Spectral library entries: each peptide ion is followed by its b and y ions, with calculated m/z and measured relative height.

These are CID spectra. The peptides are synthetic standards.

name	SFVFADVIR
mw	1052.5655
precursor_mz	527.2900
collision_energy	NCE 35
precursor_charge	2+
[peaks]
- 175.1190 -- 40 y1+
- 235.1077 -- 559 b2+
- 288.2030 -- 70 y2+
- 334.1761 -- 400 b3+
- 387.2714 -- 50 y3+
- 410.2398 -- 270 y7++
- 481.2445 -- 140 b4+
- 483.7740 -- 20 y8++
- 502.2984 -- 200 y4+
- 552.2817 -- 80 b5+
- 573.3355 -- 360 y5+
- 667.3086 -- 30 b6+
- 720.4039 -- 999 y6+
- 766.3770 -- 50 b7+
- 819.4723 -- 749 y7+
- 879.4611 -- 50 b8+

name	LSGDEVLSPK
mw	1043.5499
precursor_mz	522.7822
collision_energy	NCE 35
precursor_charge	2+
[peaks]
- 201.1234 -- 230 b2+
- 244.1656 -- 130 y2+
- 331.1976 -- 539 y3+
- 373.1718 -- 80 b4+
- 422.7242 -- 10 y8++
- 444.2816 -- 140 y4+
- 466.2402 -- 60 y9++
- 502.2144 -- 40 b5+
- 543.3501 -- 110 y5+
- 601.2828 -- 100 b6+
- 672.3926 -- 130 y6+
- 714.3668 -- 240 b7+
- 787.4196 -- 70 y7+
- 801.3989 -- 60 b8+
- 844.4411 -- 999 y8+
- 931.4731 -- 390 y9+

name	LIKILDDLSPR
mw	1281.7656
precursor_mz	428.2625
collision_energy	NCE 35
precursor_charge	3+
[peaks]
- 175.1190 -- 80 y1+
- 227.1754 -- 140 b2+
- 234.6808 -- 20 b4++
- 236.6475 -- 50 y4++
- 272.1717 -- 200 y2+
- 294.1610 -- 70 y5++
- 348.7364 -- 100 b6++
- 355.2704 -- 30 b3+
- 359.2037 -- 549 y3+
- 406.2498 -- 200 b7++
- 408.2165 -- 60 y7++
- 462.7919 -- 130 b8++
- 464.7585 -- 20 y8++
- 468.3544 -- 40 b4+
- 472.2878 -- 130 y4+
- 506.3079 -- 40 b9++
- 528.8060 -- 999 y9++
- 581.4385 -- 50 b5+
- 585.3481 -- 300 y10++
- 587.3148 -- 80 y5+
- 696.4655 -- 60 b6+
- 702.3417 -- 30 y6+
- 811.4924 -- 160 b7+

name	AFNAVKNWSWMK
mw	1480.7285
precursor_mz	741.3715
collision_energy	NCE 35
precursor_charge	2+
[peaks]
- 278.1533 -- 111 y2+
- 316.1818 -- 28 b6++
- 333.1557 -- 139 b3+
- 373.2032 -- 28 b7++
- 404.1928 -- 250 b4+
- 426.1971 -- 55 y6++
- 464.2326 -- 139 y3+
- 466.2429 -- 28 b8++
- 490.2446 -- 55 y7++
- 503.2613 -- 139 b5+
- 539.7787 -- 83 y8++
- 551.2646 -- 250 y4+
- 575.2973 -- 139 y9++
- 602.7985 -- 55 b10++
- 631.3562 -- 83 b6+
- 632.3188 -- 500 y10++
- 668.3188 -- 166 b11++
- 705.8530 -- 333 y11++
- 851.3868 -- 638 y6+
- 931.4785 -- 111 b8+
- 979.4818 -- 999 y7+
- 1018.5105 -- 139 b9+
- 1078.5503 -- 444 y8+
- 1149.5874 -- 194 y9+
- 1204.5898 -- 166 b10+
- 1263.6302 -- 139 y10+
- 1335.6302 -- 222 b11+

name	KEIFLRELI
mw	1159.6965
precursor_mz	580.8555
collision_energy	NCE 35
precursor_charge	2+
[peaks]
- 245.1860 -- 30 y2+
- 258.1448 -- 120 b2+
- 371.2289 -- 170 b3+
- 394.2449 -- 20 b6++
- 458.7662 -- 200 b7++
- 515.3082 -- 999 b8++
- 516.8080 -- 30 y8++
- 518.2973 -- 90 b4+
- 530.3297 -- 220 y4+
- 631.3813 -- 80 b5+
- 643.4138 -- 280 y5+
- 787.4825 -- 70 b6+
- 790.4822 -- 649 y6+
- 903.5662 -- 879 y7+
- 916.5251 -- 110 b7+
- 1029.6091 -- 50 b8+
- 1032.6088 -- 919 y8+